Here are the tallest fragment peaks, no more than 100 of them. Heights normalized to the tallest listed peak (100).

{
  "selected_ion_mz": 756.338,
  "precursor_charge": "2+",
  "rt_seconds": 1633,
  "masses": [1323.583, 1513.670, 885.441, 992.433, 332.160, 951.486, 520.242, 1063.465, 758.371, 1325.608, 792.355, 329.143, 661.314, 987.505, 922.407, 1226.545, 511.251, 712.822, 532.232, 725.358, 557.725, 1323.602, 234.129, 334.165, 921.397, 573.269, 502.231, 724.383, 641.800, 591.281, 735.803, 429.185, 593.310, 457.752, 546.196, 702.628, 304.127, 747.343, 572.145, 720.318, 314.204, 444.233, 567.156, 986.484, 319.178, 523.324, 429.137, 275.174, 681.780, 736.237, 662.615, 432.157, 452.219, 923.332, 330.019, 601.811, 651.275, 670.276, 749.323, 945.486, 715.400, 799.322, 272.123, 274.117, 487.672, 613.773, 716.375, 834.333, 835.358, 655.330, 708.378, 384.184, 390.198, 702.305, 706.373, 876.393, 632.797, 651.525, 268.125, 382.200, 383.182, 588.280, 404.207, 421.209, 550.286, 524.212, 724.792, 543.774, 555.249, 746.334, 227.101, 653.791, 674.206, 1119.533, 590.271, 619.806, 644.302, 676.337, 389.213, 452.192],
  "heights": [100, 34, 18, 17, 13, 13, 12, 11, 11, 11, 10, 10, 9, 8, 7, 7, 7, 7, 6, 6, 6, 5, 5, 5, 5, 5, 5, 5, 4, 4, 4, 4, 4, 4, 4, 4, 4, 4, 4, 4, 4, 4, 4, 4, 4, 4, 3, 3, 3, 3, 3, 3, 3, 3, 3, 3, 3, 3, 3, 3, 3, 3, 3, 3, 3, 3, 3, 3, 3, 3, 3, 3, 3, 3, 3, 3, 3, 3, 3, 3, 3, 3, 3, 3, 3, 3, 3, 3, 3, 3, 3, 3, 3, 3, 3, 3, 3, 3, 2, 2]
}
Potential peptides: {"STPYAAQ[Deamidated]MAAEDAGK": "almost certain"}
Modifications: deamidation on Q7
Formula: C63H98N16O25S
Calculated mass: 1510.6610 Da
Intensity explained: 44%
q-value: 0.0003
Peaks accounted for: 275.174 y_3, 390.198 y_4, 590.271 y_6, 661.314 y_7, 792.355 y_8, 921.397 y_9, 992.433 y_10, 1063.465 y_11, 532.232 y_11 2+, 1226.545 y_12, 613.773 y_12 2+, 1323.583 y_13, 712.822 y_14 2+, 520.242 b_5, 591.281 b_6, 720.318 b_7, 922.407 b_9, 452.192 y_9-H2O 2+, 653.791 y_13-NH3 2+, 268.125 b_3-H2O, 502.231 b_5-H2O, 573.269 b_6-H2O, 702.305 b_7-H2O, 834.333 b_8-NH3, 747.343 precursor-H2O 2+, 272.123 internal AAQ[Deamidated], 332.160 internal PYA

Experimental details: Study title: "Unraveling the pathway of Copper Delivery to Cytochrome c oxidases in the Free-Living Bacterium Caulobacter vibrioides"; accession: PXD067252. The biological source of the sample is Caulobacter vibrioides NA1000. Cleavage enzyme: trypsin. Analysis was carried out on timsTOF Pro.